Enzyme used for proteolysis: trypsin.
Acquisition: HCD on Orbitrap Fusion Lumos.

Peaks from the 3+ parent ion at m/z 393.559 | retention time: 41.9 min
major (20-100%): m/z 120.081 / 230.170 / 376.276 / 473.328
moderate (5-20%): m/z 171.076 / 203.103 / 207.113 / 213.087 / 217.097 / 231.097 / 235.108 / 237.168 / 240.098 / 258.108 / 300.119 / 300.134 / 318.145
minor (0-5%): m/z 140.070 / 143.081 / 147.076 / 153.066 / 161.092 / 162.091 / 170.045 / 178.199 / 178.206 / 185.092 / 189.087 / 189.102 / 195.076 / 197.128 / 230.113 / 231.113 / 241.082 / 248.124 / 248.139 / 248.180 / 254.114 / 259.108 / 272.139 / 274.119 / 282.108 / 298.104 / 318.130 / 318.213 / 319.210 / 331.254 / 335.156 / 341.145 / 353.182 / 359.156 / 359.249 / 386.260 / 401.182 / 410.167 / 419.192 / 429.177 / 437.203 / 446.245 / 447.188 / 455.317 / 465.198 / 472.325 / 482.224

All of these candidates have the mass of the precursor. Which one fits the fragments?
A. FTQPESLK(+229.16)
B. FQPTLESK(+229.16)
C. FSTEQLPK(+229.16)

Best fit: C

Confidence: highly likely
Matched peaks: 120.081 [Imm-F] | 161.092 [internal ST-28] | 171.076 [internal ST-18] | 189.087 [internal ST] | 203.103 [internal TE-28] | 207.113 [a2] | 213.087 [internal TE-18] | 217.097 [b2-18] | 230.113 [internal EQ-28] | 230.170 [intact tag] | 231.097 [internal TE] | 235.108 [b2] | 237.168 [y2(2+)] | 240.098 [internal EQ-18] | 258.108 [internal EQ] | 300.119 [internal STE-18] | 318.130 [internal STE] | 318.145 [b3-18] | 341.145 [internal TEQ-18] | 359.156 [internal TEQ] | 359.249 [y1-17] | 376.276 [y1] | 437.203 [a4] | 447.188 [b4-18] | 455.317 [y2-18] | 465.198 [b4] | 473.328 [y2]